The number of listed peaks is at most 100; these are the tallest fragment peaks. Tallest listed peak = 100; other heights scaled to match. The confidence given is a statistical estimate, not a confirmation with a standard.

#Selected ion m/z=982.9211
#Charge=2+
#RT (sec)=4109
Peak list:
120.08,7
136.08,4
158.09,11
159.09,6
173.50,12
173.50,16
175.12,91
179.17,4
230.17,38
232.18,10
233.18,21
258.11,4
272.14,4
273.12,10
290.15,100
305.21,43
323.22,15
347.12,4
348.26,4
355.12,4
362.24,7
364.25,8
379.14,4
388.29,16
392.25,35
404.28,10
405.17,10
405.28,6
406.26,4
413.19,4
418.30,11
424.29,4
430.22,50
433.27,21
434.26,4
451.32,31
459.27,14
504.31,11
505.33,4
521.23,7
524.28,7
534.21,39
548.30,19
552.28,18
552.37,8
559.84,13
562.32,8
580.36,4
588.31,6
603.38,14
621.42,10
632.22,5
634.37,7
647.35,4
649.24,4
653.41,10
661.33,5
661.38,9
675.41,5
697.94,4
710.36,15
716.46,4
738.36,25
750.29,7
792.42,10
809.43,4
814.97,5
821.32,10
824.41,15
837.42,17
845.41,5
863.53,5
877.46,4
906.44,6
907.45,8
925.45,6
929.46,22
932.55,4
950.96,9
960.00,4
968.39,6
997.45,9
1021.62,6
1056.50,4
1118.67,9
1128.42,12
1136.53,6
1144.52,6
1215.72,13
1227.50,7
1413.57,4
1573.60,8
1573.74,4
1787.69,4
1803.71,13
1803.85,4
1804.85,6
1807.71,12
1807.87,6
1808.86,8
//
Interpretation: (tmtpro)-SC(cam)WVC(cam)FATDEDDR
Conf.: 99%
Modified residues: a TMTpro tag on the N-terminus, carbamidomethylation on C2 and carbamidomethylation on C5
Theoretical neutral mass: 1963.8365 Da
Explained intensity: 45%
From protein: E3 ubiquitin-protein ligase MARCHF5 (Marchf5, B0BNF6)
Location: 13-25
Organism: Rattus norvegicus
Precursor neutral mass: 1963.828 Da
Residues the ladder does not order: none
Peak identities:
- F immonium, 120.08
- y1-NH3+, 158.09
- W immonium, 159.09
- y1+, 175.12
- y2-H2O+, 272.14
- y2-NH3+, 273.12
- y2+, 290.15
- intact tag, 305.21
- int. C(cam)W, 347.12
- a1+, 364.25
- int. C(cam)FA, 379.14
- b1+, 392.25
- y3+, 405.17
- a2+, 524.28
- y4+, 534.21
- b2+, 552.28
- y5-NH3+, 632.22
- y5+, 649.24
- a3+, 710.36
- b3+, 738.36
- y6+, 750.29
- a4+, 809.43
- y7+, 821.32
- b4+, 837.42
- y8+, 968.39
- b5+, 997.45
- y9+, 1128.42
- b6+, 1144.52
- y10+, 1227.50
- y11+, 1413.57
- y12+, 1573.60

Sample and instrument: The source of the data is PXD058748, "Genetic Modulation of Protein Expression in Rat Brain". The sample originates from Rattus norvegicus. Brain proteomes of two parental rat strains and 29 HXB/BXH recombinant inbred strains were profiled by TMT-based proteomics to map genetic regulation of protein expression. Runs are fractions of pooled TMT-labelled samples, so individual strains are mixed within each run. Sample details: material: whole brain. Peptides were generated by digestion with trypsin. Data were collected with HCD fragmentation on Orbitrap Fusion.